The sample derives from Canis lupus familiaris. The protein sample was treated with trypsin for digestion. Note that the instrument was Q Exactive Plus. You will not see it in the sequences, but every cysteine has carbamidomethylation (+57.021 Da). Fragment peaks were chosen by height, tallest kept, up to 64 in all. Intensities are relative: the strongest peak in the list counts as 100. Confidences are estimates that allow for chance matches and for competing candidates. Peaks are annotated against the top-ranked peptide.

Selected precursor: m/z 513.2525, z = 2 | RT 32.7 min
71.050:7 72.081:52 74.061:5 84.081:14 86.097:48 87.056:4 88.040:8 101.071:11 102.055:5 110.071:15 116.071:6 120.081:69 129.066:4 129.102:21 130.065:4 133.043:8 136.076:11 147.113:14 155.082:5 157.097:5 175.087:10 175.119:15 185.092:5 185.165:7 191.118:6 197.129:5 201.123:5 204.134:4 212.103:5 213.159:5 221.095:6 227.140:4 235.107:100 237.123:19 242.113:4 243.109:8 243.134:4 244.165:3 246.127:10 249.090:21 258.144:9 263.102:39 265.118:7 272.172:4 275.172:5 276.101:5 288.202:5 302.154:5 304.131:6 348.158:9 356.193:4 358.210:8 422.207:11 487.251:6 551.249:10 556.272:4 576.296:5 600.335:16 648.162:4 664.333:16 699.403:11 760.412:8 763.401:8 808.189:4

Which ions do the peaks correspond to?
147.113 is y1 | 275.172 is y2 | 422.207 is y3 | 551.249 is y4 | 664.333 is y5 | 763.401 is y6 | 263.102 is b2 | 129.102 is y1-18 | 258.144 is y2-17 | 358.210 is y3-64 | 487.251 is y4-64 | 600.335 is y5-64 | 699.403 is y6-64 | 88.040 is a1 | 235.107 is a2 | 185.165 is int VL-28 | 213.159 is int VL | 243.134 is int LE | 276.101 is int M(+15.99)Q | 72.081 is imm(V) | 84.081 is imm(K-17) | 86.097 is imm(L/I) | 101.071 is imm(Q) | 102.055 is imm(E) | 120.081 is imm(F)

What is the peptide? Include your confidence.
DFVLEM(+15.99)QK (confidence 99%)

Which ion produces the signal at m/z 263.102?
The ion observed at m/z 263.102 is b2. It represents the first 2 residues (DF), charge 1+.

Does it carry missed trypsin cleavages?
Count: 0.

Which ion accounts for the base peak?
The peak at m/z 235.107 belongs to a2, i.e. the first 2 residues (DF), charge 1+, minus CO.

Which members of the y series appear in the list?
y1, y2, y3, y4, y5 and y6.